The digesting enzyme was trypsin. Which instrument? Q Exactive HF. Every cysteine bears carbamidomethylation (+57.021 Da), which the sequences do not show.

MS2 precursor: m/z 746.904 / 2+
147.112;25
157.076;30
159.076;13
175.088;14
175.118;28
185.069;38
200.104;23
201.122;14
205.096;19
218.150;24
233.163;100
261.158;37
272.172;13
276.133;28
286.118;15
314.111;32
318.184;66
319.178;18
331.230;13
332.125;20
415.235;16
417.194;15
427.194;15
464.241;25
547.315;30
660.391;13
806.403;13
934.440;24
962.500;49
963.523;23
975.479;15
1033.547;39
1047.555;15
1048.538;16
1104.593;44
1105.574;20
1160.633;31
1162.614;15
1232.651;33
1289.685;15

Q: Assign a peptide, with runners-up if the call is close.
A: LFGAAASQSLTDIAK
How sure: near certain

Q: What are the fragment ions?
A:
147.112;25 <y1>
157.076;30 <unknown>
159.076;13 <internal-AS>
175.088;14 <unknown>
175.118;28 <unknown>
185.069;38 <unknown>
200.104;23 <internal-GAA>
201.122;14 <y2-NH3>
205.096;19 <internal-FG>
218.150;24 <y2>
233.163;100 <a2>
261.158;37 <b2>
272.172;13 <unknown>
276.133;28 <internal-FGA>
286.118;15 <unknown>
314.111;32 <unknown>
318.184;66 <b3>
319.178;18 <unknown>
331.230;13 <y3>
332.125;20 <unknown>
415.235;16 <unknown>
417.194;15 <internal-SLTD>
427.194;15 <unknown>
464.241;25 <unknown>
547.315;30 <y5>
660.391;13 <y6>
806.403;13 <unknown>
934.440;24 <unknown>
962.500;49 <y9>
963.523;23 <unknown>
975.479;15 <unknown>
1033.547;39 <y10>
1047.555;15 <b11>
1048.538;16 <unknown>
1104.593;44 <y11>
1105.574;20 <unknown>
1160.633;31 <unknown>
1162.614;15 <unknown>
1232.651;33 <y13>
1289.685;15 <unknown>

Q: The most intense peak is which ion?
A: m/z 233.163 is due to a2, that is, the first 2 residues (LF), charge 1+, minus CO.